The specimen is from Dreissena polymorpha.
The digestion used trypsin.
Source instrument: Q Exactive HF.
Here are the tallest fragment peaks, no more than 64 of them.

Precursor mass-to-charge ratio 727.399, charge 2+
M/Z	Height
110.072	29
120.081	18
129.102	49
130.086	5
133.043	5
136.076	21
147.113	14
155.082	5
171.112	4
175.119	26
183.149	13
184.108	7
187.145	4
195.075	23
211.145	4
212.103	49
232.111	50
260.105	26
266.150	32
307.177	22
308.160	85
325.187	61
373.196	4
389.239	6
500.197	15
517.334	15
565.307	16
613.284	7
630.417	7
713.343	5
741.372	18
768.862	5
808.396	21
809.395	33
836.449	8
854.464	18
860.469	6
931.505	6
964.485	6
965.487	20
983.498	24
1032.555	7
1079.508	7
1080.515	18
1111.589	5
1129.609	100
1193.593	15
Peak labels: 129.102 = y1-H2O | 130.086 = y1-NH3 | 147.113 = y1 | 183.149 = internal PL-CO | 184.108 = a2 | 195.075 = b2-NH3 | 211.145 = internal PL | 212.103 = b2 | 307.177 = b3-H2O | 308.160 = b3-NH3 | 325.187 = b3 | 389.239 = y3 | 500.197 = internal PTADD | 517.334 = y4 | 565.307 = y10^2+ | 613.284 = internal PTADDI | 630.417 = y5 | 860.469 = y7 | 931.505 = y8 | 1032.555 = y9 | 1111.589 = y10-H2O | 1129.609 = y10
Rank 1: NPLPTADDIKLEK
Estimated confidence: near certain, 99%
Other candidates: nothing close
Formula: C64H108N16O22 | Monoisotopic mass: 1452.7824 Da | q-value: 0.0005 | Source protein: Thymosin beta (DPMN_113171, A0A9D4KH13) | Location: 166-178 | Measured neutral mass: 1452.783 Da | Residues the ladder does not order: N1-P2, L11-E12